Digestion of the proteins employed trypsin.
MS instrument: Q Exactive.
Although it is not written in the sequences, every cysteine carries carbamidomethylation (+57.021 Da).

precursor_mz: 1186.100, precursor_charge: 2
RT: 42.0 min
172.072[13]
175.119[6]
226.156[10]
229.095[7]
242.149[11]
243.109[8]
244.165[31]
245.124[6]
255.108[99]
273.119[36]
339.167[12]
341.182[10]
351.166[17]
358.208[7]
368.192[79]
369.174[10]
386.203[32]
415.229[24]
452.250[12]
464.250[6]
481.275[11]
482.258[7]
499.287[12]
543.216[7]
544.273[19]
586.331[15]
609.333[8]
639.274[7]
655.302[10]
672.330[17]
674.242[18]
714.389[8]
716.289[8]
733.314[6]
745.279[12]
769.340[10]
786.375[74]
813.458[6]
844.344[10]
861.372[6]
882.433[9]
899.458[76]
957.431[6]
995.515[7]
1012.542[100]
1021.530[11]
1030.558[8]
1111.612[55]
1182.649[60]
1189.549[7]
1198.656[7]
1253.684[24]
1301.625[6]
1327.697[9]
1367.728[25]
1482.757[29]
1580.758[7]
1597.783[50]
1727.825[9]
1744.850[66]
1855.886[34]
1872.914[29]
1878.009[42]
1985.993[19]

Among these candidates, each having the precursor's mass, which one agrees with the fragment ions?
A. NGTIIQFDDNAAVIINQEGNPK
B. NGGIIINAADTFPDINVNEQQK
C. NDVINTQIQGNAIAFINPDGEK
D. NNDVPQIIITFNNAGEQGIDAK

Choice A (NGTIIQFDDNAAVIINQEGNPK).

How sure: 0.99
Ion assignments:
ion	m/z
y_9	1012.542
b_3-H2O	255.108
b_4-H2O	368.192
y_8	899.458
y_7	786.375
y_16	1744.850
y_11	1182.649
y_10	1111.612
y_15	1597.783
b_3	273.119
y_17-NH3	1855.886
b_4	386.203
y_2	244.165
y_17	1872.914
y_14	1482.757
y_13	1367.728
y_12	1253.684
y_4	415.229
y_5	544.273
y_18	1985.993
y_6	672.330
b_2	172.072
b_5	499.287
internal-IQ	242.149
b_5-H2O	481.275
y_6-NH3	655.302
y_3-NH3	341.182
y_7-NH3	769.340
b_4-NH3	369.174
y_2-H2O	226.156
y_16-NH3	1727.825
y_8-NH3	882.433
internal-NQ	243.109
b_6-H2O	609.333
b_11	1189.549
y_3	358.208
b_5-NH3	482.258
y_9-NH3	995.515
y_15-NH3	1580.758
a_3	245.124